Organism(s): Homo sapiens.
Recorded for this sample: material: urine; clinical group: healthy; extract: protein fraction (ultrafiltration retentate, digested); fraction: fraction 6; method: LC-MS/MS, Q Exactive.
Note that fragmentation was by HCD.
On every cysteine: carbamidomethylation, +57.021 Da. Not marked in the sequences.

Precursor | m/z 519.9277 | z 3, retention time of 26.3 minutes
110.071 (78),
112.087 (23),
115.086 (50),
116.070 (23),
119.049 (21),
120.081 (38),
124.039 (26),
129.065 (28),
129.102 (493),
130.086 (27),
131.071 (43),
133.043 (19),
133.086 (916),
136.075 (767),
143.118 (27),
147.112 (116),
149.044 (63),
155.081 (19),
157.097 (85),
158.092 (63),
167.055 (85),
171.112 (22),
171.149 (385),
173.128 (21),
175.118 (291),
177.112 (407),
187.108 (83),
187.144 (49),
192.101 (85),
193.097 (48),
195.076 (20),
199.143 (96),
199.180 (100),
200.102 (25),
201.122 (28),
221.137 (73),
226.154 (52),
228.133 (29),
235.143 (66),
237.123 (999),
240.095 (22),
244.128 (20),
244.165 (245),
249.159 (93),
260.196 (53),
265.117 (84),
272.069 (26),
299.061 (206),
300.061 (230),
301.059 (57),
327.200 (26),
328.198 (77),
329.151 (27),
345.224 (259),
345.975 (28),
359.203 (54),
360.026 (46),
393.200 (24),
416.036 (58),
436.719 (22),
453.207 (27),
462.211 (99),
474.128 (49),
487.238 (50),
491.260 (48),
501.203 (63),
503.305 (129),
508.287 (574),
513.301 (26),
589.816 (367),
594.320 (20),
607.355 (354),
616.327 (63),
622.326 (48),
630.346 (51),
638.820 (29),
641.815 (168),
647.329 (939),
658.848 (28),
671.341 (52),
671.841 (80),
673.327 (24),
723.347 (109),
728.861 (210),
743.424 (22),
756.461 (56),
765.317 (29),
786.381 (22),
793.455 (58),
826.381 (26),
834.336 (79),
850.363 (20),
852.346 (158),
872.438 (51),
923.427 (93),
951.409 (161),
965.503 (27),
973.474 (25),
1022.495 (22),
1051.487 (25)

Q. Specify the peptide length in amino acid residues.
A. Peptide length = 14 residues.

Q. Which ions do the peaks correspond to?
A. 112.087 immonium R-NH3, 136.075 immonium Y, 143.118 internal GL-CO, 158.092 y1-NH3, 171.112 internal GL, 171.149 internal VV-CO, 175.118 y1, 187.108 internal SV, 199.143 internal VV, 237.123 a2, 265.117 b2, 328.198 y3-NH3, 345.224 y3, 491.260 y4-NH3, 508.287 y4, 589.816 y11(2+), 607.355 y5, 638.820 y12-NH3(2+), 647.329 y12(2+), 728.861 y13(2+), 765.317 b7, 793.455 y7, 834.336 b8-H2O, 852.346 b8, 951.409 b9, 965.503 y9

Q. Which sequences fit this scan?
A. TYDGRGDSVVYGLR (very strong)